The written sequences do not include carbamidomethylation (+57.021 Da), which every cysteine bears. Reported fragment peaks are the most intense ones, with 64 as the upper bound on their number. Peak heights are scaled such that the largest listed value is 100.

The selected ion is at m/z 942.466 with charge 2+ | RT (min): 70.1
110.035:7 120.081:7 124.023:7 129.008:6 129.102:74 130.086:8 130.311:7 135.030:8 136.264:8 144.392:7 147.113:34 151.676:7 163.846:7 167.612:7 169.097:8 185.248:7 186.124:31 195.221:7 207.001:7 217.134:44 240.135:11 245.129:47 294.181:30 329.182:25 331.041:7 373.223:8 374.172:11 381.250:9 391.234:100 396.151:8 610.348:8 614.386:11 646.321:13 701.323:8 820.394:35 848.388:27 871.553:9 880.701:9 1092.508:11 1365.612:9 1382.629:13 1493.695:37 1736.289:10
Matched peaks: 147.113 = y1, 294.181 = y2, 391.234 = y3, 701.323 = b6, 848.388 = b7, 1092.508 = b9, 1365.612 = b12, 1493.695 = b13, 129.102 = y1-18, 130.086 = y1-17, 373.223 = y3-18, 820.394 = a7, 374.172 = internal-PFE, 646.321 = internal-PFESGK, 120.081 = imm. F
Shortlist:
* EERQSAFPFESGKPFK (probable, 90%)
Mods: none | Elemental formula: C86H126N22O26 | Calculated mass: 1882.9214 Da | Matched intensity: 55% | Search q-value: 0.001

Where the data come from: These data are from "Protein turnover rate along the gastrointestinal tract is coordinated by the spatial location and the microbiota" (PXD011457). Sample source (organism): Mus musculus. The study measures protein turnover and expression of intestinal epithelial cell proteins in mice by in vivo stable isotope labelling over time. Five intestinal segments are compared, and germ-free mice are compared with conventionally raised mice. Experimental condition: fraction: SAX fraction pH 11. For digestion, trypsin was used. The fragments were produced by HCD.